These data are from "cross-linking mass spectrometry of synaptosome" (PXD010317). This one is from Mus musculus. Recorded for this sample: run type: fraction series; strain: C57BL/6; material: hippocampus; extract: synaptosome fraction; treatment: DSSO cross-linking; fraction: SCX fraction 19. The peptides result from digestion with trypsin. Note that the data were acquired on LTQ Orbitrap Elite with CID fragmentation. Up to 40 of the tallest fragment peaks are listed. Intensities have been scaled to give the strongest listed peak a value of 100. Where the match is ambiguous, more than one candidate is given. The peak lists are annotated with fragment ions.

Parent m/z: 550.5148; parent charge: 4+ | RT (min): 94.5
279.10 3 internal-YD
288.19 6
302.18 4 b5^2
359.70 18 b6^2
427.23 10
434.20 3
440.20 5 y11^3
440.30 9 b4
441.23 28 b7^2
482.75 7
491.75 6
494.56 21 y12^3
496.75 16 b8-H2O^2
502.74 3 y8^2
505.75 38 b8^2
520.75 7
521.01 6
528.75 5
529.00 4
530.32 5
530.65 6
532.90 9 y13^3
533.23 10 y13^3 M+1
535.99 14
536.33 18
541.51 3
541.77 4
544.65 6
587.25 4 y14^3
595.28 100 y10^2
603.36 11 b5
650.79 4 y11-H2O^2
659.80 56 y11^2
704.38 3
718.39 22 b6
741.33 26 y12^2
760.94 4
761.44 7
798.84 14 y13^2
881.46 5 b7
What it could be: {"VRALYDYEGQEHDELSFK": 0.90}
Modifications: none; Explained intensity: 77%; Bonds covered: 6 of 17; Species: Mus musculus; Precursor neutral mass: 2198.030 Da; Residues the ladder does not order: V1-L4, G9-Q10, E11-K18